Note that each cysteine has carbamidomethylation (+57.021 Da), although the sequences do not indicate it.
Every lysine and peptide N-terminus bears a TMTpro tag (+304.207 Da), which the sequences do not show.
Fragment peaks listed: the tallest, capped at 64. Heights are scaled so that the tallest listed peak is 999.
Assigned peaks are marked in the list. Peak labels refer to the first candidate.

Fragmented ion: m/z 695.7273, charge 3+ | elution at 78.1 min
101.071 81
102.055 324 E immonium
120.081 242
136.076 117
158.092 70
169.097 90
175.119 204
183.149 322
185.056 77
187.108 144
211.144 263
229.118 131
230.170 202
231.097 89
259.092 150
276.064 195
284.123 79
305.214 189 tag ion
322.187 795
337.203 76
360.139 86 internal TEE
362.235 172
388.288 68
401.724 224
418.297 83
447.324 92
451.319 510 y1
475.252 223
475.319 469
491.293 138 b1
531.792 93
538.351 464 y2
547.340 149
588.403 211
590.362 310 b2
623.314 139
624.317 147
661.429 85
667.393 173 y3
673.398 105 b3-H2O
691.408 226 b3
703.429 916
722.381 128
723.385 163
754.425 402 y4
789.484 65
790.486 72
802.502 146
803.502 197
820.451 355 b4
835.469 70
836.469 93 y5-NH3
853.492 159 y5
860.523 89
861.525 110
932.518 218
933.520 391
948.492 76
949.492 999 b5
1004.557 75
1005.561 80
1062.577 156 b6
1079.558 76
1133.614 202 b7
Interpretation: WVTEELAVVSESK [confident, 99%]
Mods: only the fixed ones
Formula: C82[13C]14H155N17[15N]4O29
Precursor mass error: -2.4 ppm
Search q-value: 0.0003

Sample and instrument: Sampled organism(s): Arabidopsis thaliana. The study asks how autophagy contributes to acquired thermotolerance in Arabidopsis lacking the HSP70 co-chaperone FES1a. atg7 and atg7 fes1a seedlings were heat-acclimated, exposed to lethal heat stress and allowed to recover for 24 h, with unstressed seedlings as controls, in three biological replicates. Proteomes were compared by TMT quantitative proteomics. Proteolysis: trypsin. Fragmentation: HCD; instrument: Q Exactive HF.